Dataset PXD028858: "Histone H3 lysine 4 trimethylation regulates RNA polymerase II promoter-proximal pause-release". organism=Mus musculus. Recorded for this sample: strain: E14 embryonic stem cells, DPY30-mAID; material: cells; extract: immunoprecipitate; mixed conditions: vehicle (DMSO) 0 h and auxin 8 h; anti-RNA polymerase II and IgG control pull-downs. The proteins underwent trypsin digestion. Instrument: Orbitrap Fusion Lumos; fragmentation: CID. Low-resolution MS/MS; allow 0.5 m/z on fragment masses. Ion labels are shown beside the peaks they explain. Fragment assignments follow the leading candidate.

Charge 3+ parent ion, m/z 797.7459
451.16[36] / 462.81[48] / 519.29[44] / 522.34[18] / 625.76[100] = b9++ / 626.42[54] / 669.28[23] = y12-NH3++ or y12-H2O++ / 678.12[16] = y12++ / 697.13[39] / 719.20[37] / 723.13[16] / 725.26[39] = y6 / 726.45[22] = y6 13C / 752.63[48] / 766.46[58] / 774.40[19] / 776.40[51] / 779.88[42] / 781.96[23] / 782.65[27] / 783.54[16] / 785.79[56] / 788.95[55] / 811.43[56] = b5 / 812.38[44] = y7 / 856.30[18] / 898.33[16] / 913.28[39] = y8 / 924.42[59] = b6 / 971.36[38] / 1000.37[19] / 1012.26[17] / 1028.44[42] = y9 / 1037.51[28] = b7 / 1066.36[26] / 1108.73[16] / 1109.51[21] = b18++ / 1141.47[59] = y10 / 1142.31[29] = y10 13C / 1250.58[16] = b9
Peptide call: [+304.2071]-DNGGYILNVLDTSGQDIHR (99%)
PTMs: a TMTpro tag on the N-terminus
Chemical formula: C96[13C]7H164N28[15N]2O35
Bonds covered: 9 of 18
Organism: Mus musculus
Residues the ladder does not order: D1-Y5, N8-V9, G14-H18